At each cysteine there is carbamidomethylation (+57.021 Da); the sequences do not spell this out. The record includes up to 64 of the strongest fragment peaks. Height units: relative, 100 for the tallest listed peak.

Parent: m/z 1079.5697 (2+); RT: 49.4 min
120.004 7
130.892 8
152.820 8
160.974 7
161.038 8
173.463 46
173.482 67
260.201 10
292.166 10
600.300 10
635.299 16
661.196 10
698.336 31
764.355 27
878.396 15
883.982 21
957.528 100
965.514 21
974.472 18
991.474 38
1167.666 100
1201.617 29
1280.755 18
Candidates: {"DIYKDENLPIPEGVTVDIK": "90%"}
Chemical formula: C97H156N22O33; Calculated mass: 2157.1205 Da; Intensity explained: 65%; Bond coverage: 8 of 18; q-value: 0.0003; Source protein: 60S ribosomal protein L9 (rpl9b, B6JWH2); Order taken from the database: D1-I2, K4-D5, P9-I10, P11-D17, I18-K19
Fragment annotation: y2+ = 260.201; YK internal = 292.166; b5+ = 635.299; b6+ = 764.355; b7+ = 878.396; y16++ = 883.982; y9+ = 957.528; y17++ = 965.514; b8+ = 991.474; y11+ = 1167.666; b10+ = 1201.617; y12+ = 1280.755

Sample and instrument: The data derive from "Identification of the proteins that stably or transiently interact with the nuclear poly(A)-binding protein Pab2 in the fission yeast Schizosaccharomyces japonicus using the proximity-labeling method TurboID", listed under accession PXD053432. The sample comes from Schizosaccharomyces japonicus. Cells lysed in RIPA buffer; biotinylated proteins captured on streptavidin beads, trypsin-digested, desalted on SOLAµ plates; label-free nanoLC-MS/MS (Easy-nLC 1200, 60-min C18 gradient) on Orbitrap Fusion; MaxQuant search. Sample details: material: vegetative cells; genotype: Pab2-TurboID fusion; treatment: bait: Pab2-TurboID proximity labeling; extract: streptavidin enrichment of biotinylated proteins. Cleaved with trypsin. Precursors were fragmented using HCD; instrument: Orbitrap Fusion.